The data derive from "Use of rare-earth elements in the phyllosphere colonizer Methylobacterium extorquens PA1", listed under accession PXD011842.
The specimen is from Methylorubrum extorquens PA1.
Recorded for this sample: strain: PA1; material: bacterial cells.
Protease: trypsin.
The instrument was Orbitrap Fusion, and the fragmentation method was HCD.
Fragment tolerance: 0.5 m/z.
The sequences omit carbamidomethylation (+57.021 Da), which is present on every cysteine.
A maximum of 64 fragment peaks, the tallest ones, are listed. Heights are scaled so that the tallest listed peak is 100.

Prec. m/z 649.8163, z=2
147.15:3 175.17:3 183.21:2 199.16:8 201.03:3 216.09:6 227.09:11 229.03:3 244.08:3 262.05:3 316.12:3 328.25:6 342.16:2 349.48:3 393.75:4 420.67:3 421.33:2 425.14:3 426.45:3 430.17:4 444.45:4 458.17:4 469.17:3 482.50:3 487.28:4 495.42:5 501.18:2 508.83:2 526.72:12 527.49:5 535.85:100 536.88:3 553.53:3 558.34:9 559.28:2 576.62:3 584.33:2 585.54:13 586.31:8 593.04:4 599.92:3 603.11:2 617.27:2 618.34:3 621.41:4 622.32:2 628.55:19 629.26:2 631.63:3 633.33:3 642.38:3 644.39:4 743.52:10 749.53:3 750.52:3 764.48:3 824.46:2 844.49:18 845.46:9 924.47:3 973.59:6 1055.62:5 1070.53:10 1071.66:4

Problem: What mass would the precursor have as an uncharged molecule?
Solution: That works out to 1297.618 Da: (m/z − 1.00728) × 2.

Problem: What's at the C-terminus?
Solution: Lysine, i.e. K.

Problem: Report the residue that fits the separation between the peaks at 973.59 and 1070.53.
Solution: The residue mass of proline (P) is 97.05, which matches the gap of 96.94.

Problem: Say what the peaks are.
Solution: 147.15 [y1 +K]; 487.28 [y5]; 558.34 [y6 +A]; 743.52 [y8 +GQ]; 844.49 [y9 +T]; 973.59 [y10 +E]; 1070.53 [y11 +P]; 535.85 [y11++]; 526.72 [y11-H2O++]; 559.28 [y6 iso1]; 845.46 [y9 iso1]; 1071.66 [y11 iso1]

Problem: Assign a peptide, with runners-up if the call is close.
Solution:
1. IDPETGQAGPADK: 99%

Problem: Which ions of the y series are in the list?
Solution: y1, y5, y6, y8, y9, y10 and y11.

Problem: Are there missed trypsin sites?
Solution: Count: 0.

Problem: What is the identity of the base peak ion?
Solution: That's y11++ at m/z 535.85, in other words the last 11 residues (PETGQAGPADK), charge 2+.

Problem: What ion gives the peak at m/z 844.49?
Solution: The signal at m/z 844.49 is annotated y9: the last 9 residues (TGQAGPADK), charge 1+.